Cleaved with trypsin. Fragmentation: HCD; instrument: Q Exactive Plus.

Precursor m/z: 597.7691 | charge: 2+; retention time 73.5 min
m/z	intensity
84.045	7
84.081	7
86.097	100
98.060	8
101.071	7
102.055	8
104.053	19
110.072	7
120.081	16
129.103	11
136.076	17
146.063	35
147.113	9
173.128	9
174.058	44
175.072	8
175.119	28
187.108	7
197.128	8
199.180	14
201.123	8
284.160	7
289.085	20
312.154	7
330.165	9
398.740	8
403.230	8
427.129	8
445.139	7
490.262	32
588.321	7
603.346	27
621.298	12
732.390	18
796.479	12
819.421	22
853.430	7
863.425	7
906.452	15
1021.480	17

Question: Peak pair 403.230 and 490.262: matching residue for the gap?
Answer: Gap: 87.032 | Match: serine (S) | Residue mass: 87.032

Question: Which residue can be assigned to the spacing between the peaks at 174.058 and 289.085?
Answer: A difference of 115.027 is observed; it matches aspartate (D), residue mass 115.027.

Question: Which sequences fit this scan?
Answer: (+42.01)-MDSSELSLDR
Certainty: very high, 99%

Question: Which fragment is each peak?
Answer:
m/z 84.05: immonium E-H2O
m/z 86.10: immonium L/I
m/z 102.06: immonium E
m/z 104.05: immonium M
m/z 146.06: a1
m/z 173.13: int. LS-CO
m/z 174.06: b1
m/z 175.07: int. SS
m/z 175.12: y1
m/z 201.12: int. LS
m/z 289.09: b2
m/z 312.15: int. SEL-H2O
m/z 330.17: int. SEL
m/z 403.23: y3
m/z 445.14: b4-H2O
m/z 490.26: y4
m/z 603.35: y5
m/z 732.39: y6
m/z 819.42: y7
m/z 906.45: y8
m/z 1021.48: y9

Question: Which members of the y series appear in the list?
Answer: y1, y3, y4, y5, y6, y7, y8 and y9.